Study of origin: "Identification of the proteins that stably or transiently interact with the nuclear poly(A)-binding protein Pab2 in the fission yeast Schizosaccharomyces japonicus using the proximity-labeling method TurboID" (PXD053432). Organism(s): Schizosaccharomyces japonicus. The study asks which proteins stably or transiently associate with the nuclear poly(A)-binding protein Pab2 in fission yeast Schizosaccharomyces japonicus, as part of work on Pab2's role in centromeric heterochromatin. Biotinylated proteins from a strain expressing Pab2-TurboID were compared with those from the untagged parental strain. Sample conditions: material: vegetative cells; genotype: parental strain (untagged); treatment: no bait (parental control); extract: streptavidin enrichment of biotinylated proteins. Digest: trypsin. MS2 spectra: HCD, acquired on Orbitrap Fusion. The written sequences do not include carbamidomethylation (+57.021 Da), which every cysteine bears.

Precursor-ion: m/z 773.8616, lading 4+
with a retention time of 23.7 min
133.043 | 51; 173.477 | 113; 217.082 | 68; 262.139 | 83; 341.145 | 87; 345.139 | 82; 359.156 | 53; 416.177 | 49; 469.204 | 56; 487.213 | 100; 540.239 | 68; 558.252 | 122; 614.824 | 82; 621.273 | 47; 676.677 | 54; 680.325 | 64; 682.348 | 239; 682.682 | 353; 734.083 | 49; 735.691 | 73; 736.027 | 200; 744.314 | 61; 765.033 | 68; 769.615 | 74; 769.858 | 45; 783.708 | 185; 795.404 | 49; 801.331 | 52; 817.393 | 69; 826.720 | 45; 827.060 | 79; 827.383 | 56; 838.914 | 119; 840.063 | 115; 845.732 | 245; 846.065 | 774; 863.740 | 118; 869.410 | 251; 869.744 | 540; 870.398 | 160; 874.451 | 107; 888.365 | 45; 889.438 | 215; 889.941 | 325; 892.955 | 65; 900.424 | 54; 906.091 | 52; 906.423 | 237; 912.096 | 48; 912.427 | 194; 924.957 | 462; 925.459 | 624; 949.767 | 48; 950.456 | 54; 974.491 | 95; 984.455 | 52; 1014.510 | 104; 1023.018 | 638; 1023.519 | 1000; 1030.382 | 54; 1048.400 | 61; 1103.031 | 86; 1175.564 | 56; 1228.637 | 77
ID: AASEQAGEGSCPVATSSHHPEKPTSVLDDK
Confidence: 99%
Elemental formula: C127H202N38O50S
Calculated mass: 3091.4153 Da
Mass error: +0.7 ppm
Share of listed intensity explained: 72%
Bond coverage: 17 of 29
From protein: Reticulon-like protein (rtn1, B6JZ25)
Protein positions: 79-108
Protein's organism: Schizosaccharomyces japonicus
Explained peaks:
133.043 imm(C(cam))
217.082 internal SE
262.139 y2+
341.145 b4-H2O+
345.139 internal SEQ
359.156 b4+
416.177 internal ASEQ
469.204 b5-H2O+
487.213 b5+
540.239 b6-H2O+
558.252 b6+
614.824 y11++
682.348 y19+++
682.682 y19+++ 13C
735.691 y20+++
744.314 b8+
783.708 y22+++
795.404 y14++
801.331 b9+
826.720 y23+++
827.060 y23+++ 13C
838.914 y15++
845.732 y24+++
869.410 y25+++
869.744 y25+++ 13C
874.451 y8+
888.365 b10+
889.438 y16++
889.941 y16++ 13C
906.091 b27+++
912.096 y26+++
924.957 y17++
925.459 y17++ 13C
974.491 y18++
1014.510 y19-NH3++
1023.018 y19++
1023.519 y19++ 13C
1030.382 b11-H2O+
1048.400 b11+
1103.031 y20++
1228.637 y11+